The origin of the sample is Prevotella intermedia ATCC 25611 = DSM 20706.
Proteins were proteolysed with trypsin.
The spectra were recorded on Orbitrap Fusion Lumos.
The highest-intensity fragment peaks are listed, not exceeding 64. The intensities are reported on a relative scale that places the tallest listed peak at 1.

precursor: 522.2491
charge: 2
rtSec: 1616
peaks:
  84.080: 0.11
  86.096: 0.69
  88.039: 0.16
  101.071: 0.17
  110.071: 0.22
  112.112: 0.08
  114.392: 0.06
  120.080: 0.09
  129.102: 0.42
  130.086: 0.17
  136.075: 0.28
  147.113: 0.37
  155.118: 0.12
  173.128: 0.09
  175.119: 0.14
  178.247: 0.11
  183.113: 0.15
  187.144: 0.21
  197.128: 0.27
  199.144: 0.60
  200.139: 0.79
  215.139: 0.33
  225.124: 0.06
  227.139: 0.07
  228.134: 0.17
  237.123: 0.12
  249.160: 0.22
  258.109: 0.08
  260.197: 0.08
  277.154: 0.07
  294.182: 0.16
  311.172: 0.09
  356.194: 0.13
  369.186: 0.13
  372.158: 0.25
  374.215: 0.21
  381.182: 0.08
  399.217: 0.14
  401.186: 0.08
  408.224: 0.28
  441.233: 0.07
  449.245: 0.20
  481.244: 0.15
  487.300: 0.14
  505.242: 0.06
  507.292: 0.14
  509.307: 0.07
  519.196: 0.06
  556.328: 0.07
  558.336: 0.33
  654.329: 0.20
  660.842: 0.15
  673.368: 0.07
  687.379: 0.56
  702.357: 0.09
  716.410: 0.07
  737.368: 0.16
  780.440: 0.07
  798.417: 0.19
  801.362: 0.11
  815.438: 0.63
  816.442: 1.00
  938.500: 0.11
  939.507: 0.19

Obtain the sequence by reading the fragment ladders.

Precursor at m/z 522.2491 and 2+, hence neutral mass 1042.484 Da.

Start at 19.018 (water plus a proton) and follow the y series from the C-terminus:
y1 147.113: +128.095 = K
y2 294.182: +147.069 = F
y3 408.224: +114.042 = N
y4 507.292: +99.068 = V
y5 654.329: +147.037 = M(+15.99)
y6 801.362: +147.033 = M(+15.99)
Interval from the last y ion to the full peptide (MH+): 242.13 = perhaps E + L/I, or K + N (order unknown)

Sequence with mass gaps: [242.13]M[Oxidation]M[Oxidation]VNFK.

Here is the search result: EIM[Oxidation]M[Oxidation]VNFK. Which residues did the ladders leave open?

- EI: calculated 242.127, observed 242.13
The whole peptide comes to 1042.483 Da, against 1042.484 measured.

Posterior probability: 0.99
Peaks accounted for: 86.096: immonium L/I, 129.102: y1-H2O, 147.113: y1, 215.139: a2, 408.224: y3, 372.158: b3-H2O, 654.329: y5, 130.086: y1-NH3, 294.182: y2, 737.368: y6-CH4SO, 507.292: y4, 369.186: y6-CH4SO++, 84.080: immonium K-NH3, 801.362: y6, 120.080: immonium F, 401.186: y6++, 277.154: y2-NH3, 225.124: b2-H2O, 519.196: b4-H2O
Further peaks fit a co-eluting peptide: NLQEALAQR (2+), giving 175.119: y1, 228.134: b2, 356.194: b3, 374.215: y3, 487.300: y4, 558.336: y5, 687.379: y6, 815.438: y7